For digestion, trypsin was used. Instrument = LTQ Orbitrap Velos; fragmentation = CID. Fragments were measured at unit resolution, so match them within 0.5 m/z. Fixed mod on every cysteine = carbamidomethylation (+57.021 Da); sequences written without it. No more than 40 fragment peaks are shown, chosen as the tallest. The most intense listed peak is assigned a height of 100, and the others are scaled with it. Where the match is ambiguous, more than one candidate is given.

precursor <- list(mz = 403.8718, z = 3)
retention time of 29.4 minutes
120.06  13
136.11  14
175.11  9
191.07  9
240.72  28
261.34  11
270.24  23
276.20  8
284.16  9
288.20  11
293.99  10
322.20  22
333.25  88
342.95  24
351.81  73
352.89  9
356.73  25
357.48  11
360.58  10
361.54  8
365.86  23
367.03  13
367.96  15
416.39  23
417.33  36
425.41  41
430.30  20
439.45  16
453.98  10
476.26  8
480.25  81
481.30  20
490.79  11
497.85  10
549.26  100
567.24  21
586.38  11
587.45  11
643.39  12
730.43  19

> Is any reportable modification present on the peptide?
No, none.

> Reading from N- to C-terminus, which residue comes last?
Arginine, written R.

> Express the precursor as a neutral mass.
The m/z less the proton mass (1.00728), all multiplied by 3, is 1208.594 Da.

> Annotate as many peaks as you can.
- y1, 175.11
- y2, 276.20
- y3, 333.25
- y4, 480.25
- y4²⁺, 240.72
- y5, 643.39
- y5²⁺, 322.20
- y8²⁺, 497.85
- b5²⁺, 284.16
- b6, 730.43
- b6²⁺, 365.86
- b7²⁺, 439.45
- b6-H2O²⁺, 356.73
- b7-H2O²⁺, 430.30
- imm(F), 120.06
- imm(Y), 136.11
- y4+i, 481.30

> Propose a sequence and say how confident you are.
SQHTLYFGTR (confident)

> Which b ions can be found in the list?
b5, b6 and b7.

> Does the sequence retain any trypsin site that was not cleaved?
The peptide contains none.

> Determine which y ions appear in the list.
y1, y2, y3, y4, y5 and y8.